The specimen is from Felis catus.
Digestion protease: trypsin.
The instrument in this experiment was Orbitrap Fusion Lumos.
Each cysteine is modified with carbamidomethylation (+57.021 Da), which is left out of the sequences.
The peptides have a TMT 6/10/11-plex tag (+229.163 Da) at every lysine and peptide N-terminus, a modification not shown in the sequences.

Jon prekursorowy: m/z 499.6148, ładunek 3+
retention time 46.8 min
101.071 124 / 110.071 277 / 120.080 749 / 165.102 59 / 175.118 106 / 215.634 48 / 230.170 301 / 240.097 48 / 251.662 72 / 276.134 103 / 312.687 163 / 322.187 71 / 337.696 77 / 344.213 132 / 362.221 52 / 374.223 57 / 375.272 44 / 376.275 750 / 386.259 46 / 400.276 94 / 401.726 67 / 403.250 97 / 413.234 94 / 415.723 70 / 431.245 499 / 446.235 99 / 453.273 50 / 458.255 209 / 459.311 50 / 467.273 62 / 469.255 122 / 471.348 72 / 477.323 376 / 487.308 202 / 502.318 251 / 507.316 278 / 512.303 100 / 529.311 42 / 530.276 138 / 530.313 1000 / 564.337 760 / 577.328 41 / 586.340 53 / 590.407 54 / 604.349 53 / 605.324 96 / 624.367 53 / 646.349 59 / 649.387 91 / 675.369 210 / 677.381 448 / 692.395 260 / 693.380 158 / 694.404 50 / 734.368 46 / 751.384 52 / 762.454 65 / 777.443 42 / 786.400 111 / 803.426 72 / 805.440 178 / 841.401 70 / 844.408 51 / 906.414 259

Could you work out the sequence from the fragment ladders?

Taking the precursor at m/z 499.6148 with its charge of 3+, we get a neutral mass of 1495.823 Da.

Reading the y ions from the C-terminus, with water plus a proton (19.018) as the start:
y1 376.275: +357.257 = K(+229.16)
y2 507.316: +131.041 = M
y3 564.337: +57.021 = G
y4 692.395: +128.058 = Q
From the last y ion to the whole peptide (MH+): 804.43 = a gap (residues unknown)

b series, reading in from the N-terminus, initial value a proton (1.007):
b1 344.213: +343.206 = N with the terminal +229.16
b2 431.245: +87.032 = S
b3 530.313: +99.068 = V
b4 677.381: +147.068 = F
b5 805.440: +128.059 = Q

The peptide NSVFQQGMK is the match, with a theoretical mass of 1495.822 Da.

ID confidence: almost certain
Peak labels: {"101.07": "immonium Q", "120.08": "immonium F", "230.17": "cleaved tag", "276.13": "int. FQ", "344.21": "b1", "376.28": "y1", "403.25": "a2", "413.23": "b2-H2O", "431.25": "b2", "502.32": "a3", "507.32": "y2", "512.30": "b3-H2O", "530.31": "b3", "564.34": "y3", "649.39": "a4", "675.37": "y4-NH3", "677.38": "b4", "692.40": "y4", "777.44": "a5", "803.43": "y5-NH3", "805.44": "b5"}